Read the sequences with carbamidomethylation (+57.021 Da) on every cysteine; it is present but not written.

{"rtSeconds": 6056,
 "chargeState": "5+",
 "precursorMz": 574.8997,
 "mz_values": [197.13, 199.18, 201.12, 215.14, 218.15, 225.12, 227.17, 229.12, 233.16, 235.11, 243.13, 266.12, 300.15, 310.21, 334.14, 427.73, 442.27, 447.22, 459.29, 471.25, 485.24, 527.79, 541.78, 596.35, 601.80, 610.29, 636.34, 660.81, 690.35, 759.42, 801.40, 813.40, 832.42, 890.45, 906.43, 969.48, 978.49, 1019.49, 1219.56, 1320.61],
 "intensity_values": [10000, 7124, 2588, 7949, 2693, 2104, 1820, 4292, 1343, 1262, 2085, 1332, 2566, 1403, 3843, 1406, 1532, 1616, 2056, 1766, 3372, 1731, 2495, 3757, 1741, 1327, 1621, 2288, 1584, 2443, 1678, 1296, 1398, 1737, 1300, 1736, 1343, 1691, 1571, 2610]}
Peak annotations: 218.15 y2+; 459.29 y4+; 596.35 y5+; 759.42 y6+; 890.45 y7+; 1019.49 y8+; 1219.56 y10+; 610.29 y10++; 1320.61 y11+; 660.81 y11++; 978.49 y16++; 690.35 y17+++; 801.40 y20+++; 243.13 b2+; 201.12 y2-NH3+; 442.27 y4-NH3+; 969.48 y16-H2O++; 225.12 b2-H2O+; 215.14 a2+; 199.18 internal LI-CO; 227.17 internal LI; 229.12 internal LD; 266.12 internal HQ; 300.15 internal LDA; 334.14 internal DAF; 447.22 internal LDAF
Proposed peptide: ELILDAFLKQEHITAEEMYHQLAK, probability 99%
Theoretical neutral mass: 2869.4684 Da
Share of listed intensity explained: 68%
Protein: Ferric uptake regulation protein (fur, A0A0K2G8T7)
Residues: 27-50
Precursor neutral mass: 2869.462 Da
Order not fixed by the main ion series: E1-L2, D5-F7, K9-I13, A15-E16, Q21-L22, A23-K24

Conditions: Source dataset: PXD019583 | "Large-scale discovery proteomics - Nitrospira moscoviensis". Organism(s): Nitrospira moscoviensis. Conditions of this sample: run type: fraction series; strain: M-1; genome: NZ_CP011801.1; material: cells; medium: NOB mineral salts medium with nitrite; setting: membrane bioreactor, steady state; extract: soluble protein fraction, high pH reversed-phase fractionated; fraction: high pH fraction 6. Cleavage enzyme: trypsin. MS used: Q Exactive.